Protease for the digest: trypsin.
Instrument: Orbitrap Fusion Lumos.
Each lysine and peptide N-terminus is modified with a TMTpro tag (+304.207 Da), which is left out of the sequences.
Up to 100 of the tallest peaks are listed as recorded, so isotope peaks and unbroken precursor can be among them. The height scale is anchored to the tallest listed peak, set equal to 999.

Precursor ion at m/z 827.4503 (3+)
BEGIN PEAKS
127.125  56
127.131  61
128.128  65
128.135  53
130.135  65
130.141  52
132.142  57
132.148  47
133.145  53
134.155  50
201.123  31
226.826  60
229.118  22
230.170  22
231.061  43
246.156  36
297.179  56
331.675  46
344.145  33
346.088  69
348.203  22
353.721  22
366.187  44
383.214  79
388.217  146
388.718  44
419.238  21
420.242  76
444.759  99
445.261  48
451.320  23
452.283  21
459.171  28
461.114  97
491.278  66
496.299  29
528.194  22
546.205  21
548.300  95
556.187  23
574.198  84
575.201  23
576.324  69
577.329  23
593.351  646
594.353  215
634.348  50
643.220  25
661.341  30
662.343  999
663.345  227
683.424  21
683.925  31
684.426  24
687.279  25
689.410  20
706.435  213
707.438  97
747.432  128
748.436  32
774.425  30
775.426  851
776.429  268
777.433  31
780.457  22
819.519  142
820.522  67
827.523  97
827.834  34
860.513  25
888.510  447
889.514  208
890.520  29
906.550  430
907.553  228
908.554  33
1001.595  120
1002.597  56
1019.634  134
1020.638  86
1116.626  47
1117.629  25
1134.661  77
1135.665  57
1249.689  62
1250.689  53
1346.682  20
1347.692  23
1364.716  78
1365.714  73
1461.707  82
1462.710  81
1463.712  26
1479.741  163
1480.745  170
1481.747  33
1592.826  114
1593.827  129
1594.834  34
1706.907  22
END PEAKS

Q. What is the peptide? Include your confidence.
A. DAGNIIIDDDDISLLPLHAR
P(correct): 0.99

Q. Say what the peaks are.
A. [(246.156, "y2"), (383.214, "y3"), (496.299, "y4"), (593.351, "y5"), (297.179, "y5 2+"), (706.435, "y6"), (353.721, "y6 2+"), (819.519, "y7"), (906.550, "y8"), (1019.634, "y9"), (1134.661, "y10"), (1249.689, "y11"), (1364.716, "y12"), (1479.741, "y13"), (1592.826, "y14"), (420.242, "b1"), (491.278, "b2"), (548.300, "b3"), (662.343, "b4"), (775.426, "b5"), (888.510, "b6"), (1001.595, "b7"), (1116.626, "b8"), (1346.682, "b10"), (1461.707, "b11"), (366.187, "y3-NH3"), (576.324, "y5-NH3"), (689.410, "y6-NH3"), (1347.692, "y12-NH3"), (634.348, "a4"), (747.432, "a5"), (860.513, "a6"), (201.123, "int(IS)"), (229.118, "int(ID)"), (231.061, "int(DD)"), (344.145, "int(IDD)"), (346.088, "int(DDD)"), (348.203, "int(PLH)"), (419.238, "int(PLHA)"), (459.171, "int(IDDD)"), (461.114, "int(DDDD)"), (127.125, "reporter"), (127.131, "reporter"), (128.128, "reporter"), (128.135, "reporter"), (130.135, "reporter"), (130.141, "reporter"), (132.142, "reporter"), (132.148, "reporter"), (133.145, "reporter"), (134.155, "reporter"), (577.329, "y5-NH3 M+1"), (594.353, "y5 M+1"), (663.345, "b4 M+1"), (707.438, "y6 M+1"), (748.436, "a5 M+1"), (776.429, "b5 M+1"), (777.433, "b5 M+2"), (820.522, "y7 M+1"), (889.514, "b6 M+1"), (890.520, "b6 M+2"), (907.553, "y8 M+1"), (908.554, "y8 M+2"), (1002.597, "b7 M+1"), (1020.638, "y9 M+1"), (1117.629, "b8 M+1"), (1135.665, "y10 M+1"), (1250.689, "y11 M+1"), (1365.714, "y12 M+1"), (1462.710, "b11 M+1"), (1463.712, "b11 M+2"), (1480.745, "y13 M+1"), (1481.747, "y13 M+2"), (1593.827, "y14 M+1"), (1594.834, "y14 M+2")]

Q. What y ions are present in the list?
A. y2, y3, y4, y5, y6, y7, y8, y9, y10, y11, y12, y13 and y14.

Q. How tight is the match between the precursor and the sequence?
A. Error in ppm: +1.9 (calculated m/z 827.4487).

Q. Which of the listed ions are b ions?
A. b1, b2, b3, b4, b5, b6, b7, b8, b10 and b11.

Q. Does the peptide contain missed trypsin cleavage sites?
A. None.